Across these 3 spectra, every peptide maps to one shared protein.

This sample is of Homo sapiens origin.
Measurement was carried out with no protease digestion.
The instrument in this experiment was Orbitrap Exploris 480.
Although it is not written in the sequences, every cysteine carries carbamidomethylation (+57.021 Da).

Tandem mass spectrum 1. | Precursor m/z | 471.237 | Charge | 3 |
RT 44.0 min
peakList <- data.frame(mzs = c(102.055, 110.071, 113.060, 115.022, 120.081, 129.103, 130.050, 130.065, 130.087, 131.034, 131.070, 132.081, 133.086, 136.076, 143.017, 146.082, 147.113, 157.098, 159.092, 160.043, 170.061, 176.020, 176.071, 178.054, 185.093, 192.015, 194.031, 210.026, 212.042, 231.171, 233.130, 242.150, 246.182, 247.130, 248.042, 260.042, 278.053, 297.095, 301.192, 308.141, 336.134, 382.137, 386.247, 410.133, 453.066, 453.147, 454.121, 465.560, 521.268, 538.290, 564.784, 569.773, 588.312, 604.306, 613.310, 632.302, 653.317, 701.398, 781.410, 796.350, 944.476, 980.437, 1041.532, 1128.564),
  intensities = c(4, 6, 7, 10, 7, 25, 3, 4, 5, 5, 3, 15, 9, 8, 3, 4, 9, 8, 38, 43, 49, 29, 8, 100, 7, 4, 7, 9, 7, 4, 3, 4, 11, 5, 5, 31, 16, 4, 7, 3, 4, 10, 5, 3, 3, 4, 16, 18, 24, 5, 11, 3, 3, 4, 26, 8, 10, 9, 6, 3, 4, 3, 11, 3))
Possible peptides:
* WPSPYKDYEVK | very strong, 99%
Peak assignments: 102.055 -> immonium E | 129.103 -> y1-H2O | 130.087 -> y1-NH3 | 136.076 -> immonium Y | 147.113 -> y1 | 159.092 -> immonium W | 246.182 -> y2 | 465.560 -> parent-NH3+++ | 521.268 -> y8++ | 538.290 -> y4 | 564.784 -> y9++ | 604.306 -> y10-H2O++ | 613.310 -> y10++ | 653.317 -> y5 | 781.410 -> y6 | 796.350 -> internal-PYKDYE | 944.476 -> y7 | 1041.532 -> y8 | 1128.564 -> y9

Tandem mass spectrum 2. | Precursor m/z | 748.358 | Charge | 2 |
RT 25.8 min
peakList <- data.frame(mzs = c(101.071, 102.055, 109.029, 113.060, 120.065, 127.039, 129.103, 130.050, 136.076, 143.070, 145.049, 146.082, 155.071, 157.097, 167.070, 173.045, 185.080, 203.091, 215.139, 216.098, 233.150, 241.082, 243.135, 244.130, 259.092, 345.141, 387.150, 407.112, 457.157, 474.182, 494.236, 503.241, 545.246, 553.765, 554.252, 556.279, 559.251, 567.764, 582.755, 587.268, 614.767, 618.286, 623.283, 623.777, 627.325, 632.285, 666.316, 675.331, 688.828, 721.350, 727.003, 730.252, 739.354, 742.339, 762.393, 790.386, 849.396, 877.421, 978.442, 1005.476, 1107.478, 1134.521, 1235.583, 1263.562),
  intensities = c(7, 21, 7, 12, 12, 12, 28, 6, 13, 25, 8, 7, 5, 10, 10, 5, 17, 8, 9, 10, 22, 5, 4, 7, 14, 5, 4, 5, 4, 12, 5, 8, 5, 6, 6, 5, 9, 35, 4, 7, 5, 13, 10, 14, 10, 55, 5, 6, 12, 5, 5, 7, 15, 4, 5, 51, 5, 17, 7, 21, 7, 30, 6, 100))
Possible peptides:
* GVENRAYSQEEIT | very strong, 99%
Peak assignments: 101.071 -> immonium Q | 102.055 -> y1-H2O | 120.065 -> y1 | 129.103 -> a2 | 136.076 -> immonium Y | 157.097 -> b2 | 215.139 -> y2-H2O | 216.098 -> internal-SQ | 233.150 -> y2 | 241.082 -> internal-EE-H2O | 243.135 -> internal-EI | 259.092 -> internal-EE | 345.141 -> internal-SQE | 387.150 -> internal-QEE | 474.182 -> internal-SQEE | 494.236 -> b9-H2O++ | 503.241 -> b9++ | 556.279 -> b5 | 559.251 -> b10-NH3++ | 567.764 -> b10++ | 623.283 -> b11-H2O++ | 623.777 -> b11-NH3++ | 627.325 -> b6 | 632.285 -> b11++ | 688.828 -> b12++ | 739.354 -> parent-H2O++ | 762.393 -> a7 | 790.386 -> b7 | 877.421 -> b8 | 1005.476 -> b9 | 1134.521 -> b10 | 1263.562 -> b11

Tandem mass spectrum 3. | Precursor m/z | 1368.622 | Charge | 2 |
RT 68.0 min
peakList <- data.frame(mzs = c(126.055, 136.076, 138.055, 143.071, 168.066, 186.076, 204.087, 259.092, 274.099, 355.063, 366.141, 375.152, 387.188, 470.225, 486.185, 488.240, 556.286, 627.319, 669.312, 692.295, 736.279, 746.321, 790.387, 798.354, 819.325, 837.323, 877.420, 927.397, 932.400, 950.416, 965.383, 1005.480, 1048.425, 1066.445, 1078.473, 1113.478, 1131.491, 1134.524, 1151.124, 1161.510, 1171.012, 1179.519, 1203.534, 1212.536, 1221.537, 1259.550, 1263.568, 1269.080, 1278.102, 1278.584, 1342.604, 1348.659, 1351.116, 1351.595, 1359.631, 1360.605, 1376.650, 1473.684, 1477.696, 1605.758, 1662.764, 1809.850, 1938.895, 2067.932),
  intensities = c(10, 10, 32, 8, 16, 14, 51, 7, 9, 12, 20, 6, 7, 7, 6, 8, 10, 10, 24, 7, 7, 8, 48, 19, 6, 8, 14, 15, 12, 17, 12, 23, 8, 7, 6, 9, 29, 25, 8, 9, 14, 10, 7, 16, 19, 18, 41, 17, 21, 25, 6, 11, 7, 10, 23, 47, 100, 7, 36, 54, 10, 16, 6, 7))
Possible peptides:
* GVENRAYSQEEITQGFEETGDTLY | very strong, 99%
Peak assignments: 136.076 -> immonium Y | 259.092 -> internal-EE | 375.152 -> internal-TGDT | 387.188 -> internal-GDTL | 556.286 -> b5 | 627.319 -> b6 | 669.312 -> y6 | 790.387 -> b7 | 798.354 -> y7 | 877.420 -> b8 | 927.397 -> y8 | 1005.480 -> b9 | 1113.478 -> y10-H2O | 1131.491 -> y10 | 1134.524 -> b10 | 1171.012 -> b21++ | 1212.536 -> b22-H2O++ | 1221.537 -> b22++ | 1259.550 -> y11 | 1263.568 -> b11 | 1269.080 -> b23-H2O++ | 1348.659 -> a12 | 1359.631 -> parent-H2O++ | 1360.605 -> y12 | 1376.650 -> b12 | 1473.684 -> y13 | 1477.696 -> b13 | 1605.758 -> b14 | 1662.764 -> b15 | 1809.850 -> b16 | 1938.895 -> b17 | 2067.932 -> b18

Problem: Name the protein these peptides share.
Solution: Retinoic acid-induced protein 3 (GPRC5A, Q8NFJ5).

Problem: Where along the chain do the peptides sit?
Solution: GVENRAYSQEEIT (294-306), GVENRAYSQEEITQGFEETGDTLY (294-317), WPSPYKDYEVK (343-353).

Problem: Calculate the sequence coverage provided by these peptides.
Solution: 35 of 357 amino acid residues (10%).